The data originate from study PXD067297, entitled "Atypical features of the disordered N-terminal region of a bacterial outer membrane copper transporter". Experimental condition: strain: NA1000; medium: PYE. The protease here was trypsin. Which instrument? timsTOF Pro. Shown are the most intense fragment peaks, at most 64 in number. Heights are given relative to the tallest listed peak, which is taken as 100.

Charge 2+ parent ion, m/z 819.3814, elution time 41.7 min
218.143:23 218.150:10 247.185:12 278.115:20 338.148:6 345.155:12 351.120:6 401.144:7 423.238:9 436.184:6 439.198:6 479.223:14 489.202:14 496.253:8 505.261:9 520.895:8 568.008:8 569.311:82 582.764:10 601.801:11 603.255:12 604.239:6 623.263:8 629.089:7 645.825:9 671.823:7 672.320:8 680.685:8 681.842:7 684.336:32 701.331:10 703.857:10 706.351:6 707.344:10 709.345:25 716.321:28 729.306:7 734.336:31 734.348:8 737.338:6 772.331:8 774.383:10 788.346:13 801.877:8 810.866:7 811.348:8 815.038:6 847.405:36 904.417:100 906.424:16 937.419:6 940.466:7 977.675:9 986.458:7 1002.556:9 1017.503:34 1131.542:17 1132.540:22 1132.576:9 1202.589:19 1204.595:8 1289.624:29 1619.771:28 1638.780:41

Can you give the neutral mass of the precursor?
M = (m/z − 1.00728) × 2 = 1636.748 Da.

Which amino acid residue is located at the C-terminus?
K (lysine).

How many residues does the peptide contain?
Peptide length = 16 residues.

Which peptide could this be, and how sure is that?
GYGASANIGYDFGFAK (confident)

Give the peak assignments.
218.150 → y2
278.115 → b3
436.184 → b5
489.202 → b6-H2O
569.311 → y5
601.801 → y11++
603.255 → b7-H2O
604.239 → b7-NH3
671.823 → y13-H2O++
672.320 → y13-NH3++
684.336 → y6
706.351 → a8
709.345 → y14++
734.348 → b8
810.866 → parent-NH3++
847.405 → y7
904.417 → y8
937.419 → b10-NH3
1017.503 → y9
1131.542 → y10
1132.540 → y10 13C
1202.589 → y11
1289.624 → y12

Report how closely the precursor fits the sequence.
The m/z calculates to 819.3834, so the error is -2.4 ppm.

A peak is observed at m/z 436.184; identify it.
The peak at m/z 436.184 is assigned to b5, which represents the first 5 residues (GYGAS), charge 1+.

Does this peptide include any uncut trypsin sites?
No.

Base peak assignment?
m/z 904.417 is labelled y8, which refers to the last 8 residues (GYDFGFAK), charge 1+.